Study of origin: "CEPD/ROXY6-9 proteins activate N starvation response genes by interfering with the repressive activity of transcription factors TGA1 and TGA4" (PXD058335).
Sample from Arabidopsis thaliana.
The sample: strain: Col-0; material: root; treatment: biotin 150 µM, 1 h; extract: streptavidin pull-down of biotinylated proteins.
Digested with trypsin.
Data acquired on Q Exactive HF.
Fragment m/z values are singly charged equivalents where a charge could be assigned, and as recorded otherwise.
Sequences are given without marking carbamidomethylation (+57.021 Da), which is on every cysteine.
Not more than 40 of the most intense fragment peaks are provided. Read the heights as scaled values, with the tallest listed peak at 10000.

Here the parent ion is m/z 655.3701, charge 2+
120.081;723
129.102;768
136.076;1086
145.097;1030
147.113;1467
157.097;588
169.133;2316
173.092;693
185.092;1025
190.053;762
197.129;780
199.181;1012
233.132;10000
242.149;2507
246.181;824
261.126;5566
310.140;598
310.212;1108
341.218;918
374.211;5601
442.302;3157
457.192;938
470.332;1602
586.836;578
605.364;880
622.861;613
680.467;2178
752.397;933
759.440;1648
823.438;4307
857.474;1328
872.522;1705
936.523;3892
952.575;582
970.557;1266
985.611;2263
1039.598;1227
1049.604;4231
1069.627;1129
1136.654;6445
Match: M[+15.9949]ILIAM[+15.9949]YPVVK [0.90]
PTMs: oxidation on M1 and oxidation on M6; Formula: C61H104N12O15S2; Calculated monoisotopic mass: 1308.7186 Da; Error: +5.4 ppm; Bond coverage: 8 of 10
Marked peaks:
* 129.102 = y1-H2O
* 136.076 = imm Y
* 147.113 = y1
* 197.129 = b2-CH4SO
* 233.132 = a2
* 246.181 = y2
* 261.126 = b2
* 310.212 = b3-CH4SO
* 374.211 = b3
* 442.302 = y4
* 605.364 = y5
* 752.397 = y6
* 759.440 = y7-CH4SO
* 823.438 = y7
* 872.522 = y8-CH4SO
* 936.523 = y8
* 985.611 = y9-CH4SO
* 1049.604 = y9